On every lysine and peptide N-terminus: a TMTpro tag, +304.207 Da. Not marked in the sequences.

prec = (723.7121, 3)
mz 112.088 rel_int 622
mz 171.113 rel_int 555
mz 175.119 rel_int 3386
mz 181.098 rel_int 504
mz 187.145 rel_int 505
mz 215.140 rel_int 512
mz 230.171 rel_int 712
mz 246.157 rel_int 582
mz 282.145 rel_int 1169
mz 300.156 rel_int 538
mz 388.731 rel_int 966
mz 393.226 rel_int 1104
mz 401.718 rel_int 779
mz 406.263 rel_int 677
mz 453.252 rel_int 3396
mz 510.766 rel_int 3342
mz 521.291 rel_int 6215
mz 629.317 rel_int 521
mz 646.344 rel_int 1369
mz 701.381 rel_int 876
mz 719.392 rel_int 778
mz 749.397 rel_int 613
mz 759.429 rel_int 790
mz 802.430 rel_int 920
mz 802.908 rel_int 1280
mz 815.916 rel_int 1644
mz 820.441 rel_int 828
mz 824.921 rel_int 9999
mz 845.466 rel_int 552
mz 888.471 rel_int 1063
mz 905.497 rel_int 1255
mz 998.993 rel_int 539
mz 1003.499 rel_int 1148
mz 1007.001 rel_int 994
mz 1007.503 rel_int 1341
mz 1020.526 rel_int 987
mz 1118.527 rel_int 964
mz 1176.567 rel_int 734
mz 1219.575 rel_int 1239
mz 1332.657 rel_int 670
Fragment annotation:
y1 +R	175.119
y2 +A	246.157
y3 +F	393.226
y6^2 +INR	388.731
y7 +E	905.497
y7^2	453.252
y8 +D	1020.526
y8^2	510.766
y14^2	824.921
b1 +T	406.263
b2 +D	521.291
b4 +PT	719.392
b5 +T	820.441
y5-NH3	646.344
y6-NH3	759.429
y7-NH3	888.471
y8-NH3	1003.499
y9-NH3	1118.527
y10-NH3	1219.575
y11-NH3	1332.657
y14-H2O^2	815.916
b4-H2O	701.381
b5-H2O	802.430
TL-CO internal	187.145
TL internal	215.140
PTT-H2O internal	282.145
PTT internal	300.156
PTTLTD internal	629.317
immonium R-NH3	112.088
ID: TDPTTLTDDEINRFAR
Reliability: 0.99
Other candidates: -
Modified residues: only the fixed ones; Share of listed intensity explained: 85%; Protein match: C-1-tetrahydrofolate synthase, cytoplasmic (Mthfd1, Q922D8); Precursor neutral mass: 2168.114 Da; Residues the ladder does not order: P3-T4, L6-D8, I11-R13

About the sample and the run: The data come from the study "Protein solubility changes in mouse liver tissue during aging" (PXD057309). The sample is from Mus musculus. The sample: run type: fraction series; material: liver; fraction: 22. Proteins were proteolysed with trypsin. Instrument used: Orbitrap Exploris 480. Fragmentation used: HCD.